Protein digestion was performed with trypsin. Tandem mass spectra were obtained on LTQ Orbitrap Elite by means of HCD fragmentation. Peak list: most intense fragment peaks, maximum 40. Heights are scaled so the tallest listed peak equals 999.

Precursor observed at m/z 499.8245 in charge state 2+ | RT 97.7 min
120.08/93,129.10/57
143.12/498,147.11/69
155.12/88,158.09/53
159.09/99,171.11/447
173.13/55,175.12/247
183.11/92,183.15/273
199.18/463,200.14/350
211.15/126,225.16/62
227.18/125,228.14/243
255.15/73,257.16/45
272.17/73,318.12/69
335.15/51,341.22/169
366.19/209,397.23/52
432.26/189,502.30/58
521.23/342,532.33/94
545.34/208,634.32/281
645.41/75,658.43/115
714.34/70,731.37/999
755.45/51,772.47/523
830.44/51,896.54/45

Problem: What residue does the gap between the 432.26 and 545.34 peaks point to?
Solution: Delta = 113.08; match: leucine or isoleucine (L/I) (residue mass 113.08).

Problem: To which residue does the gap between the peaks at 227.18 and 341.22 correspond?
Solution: The separation is 114.04, consistent with asparagine (N) at residue mass 114.04.

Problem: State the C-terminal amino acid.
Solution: R, that is, arginine.

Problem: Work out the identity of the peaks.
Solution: y_1 +R at 175.12, y_4 +SAV at 432.26, y_5 +I at 545.34, y_6 +L at 658.43, y_7 +N at 772.47, b_2 +LI at 227.18, b_3 +N at 341.22, y_1-17 at 158.09, y_2-17 at 257.16, y_7-17 at 755.45, a_2 at 199.18

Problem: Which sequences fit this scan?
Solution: LINLISAVR
Match probability: 99%
Other candidates: n/a
Probably mixed in: GLVPLWC[Carbamidomethyl]R [z=2] - b_2 at 171.11, y_2 at 335.15, y_3 at 521.23, y_4 at 634.32, y_5 at 731.37, y_6 at 830.44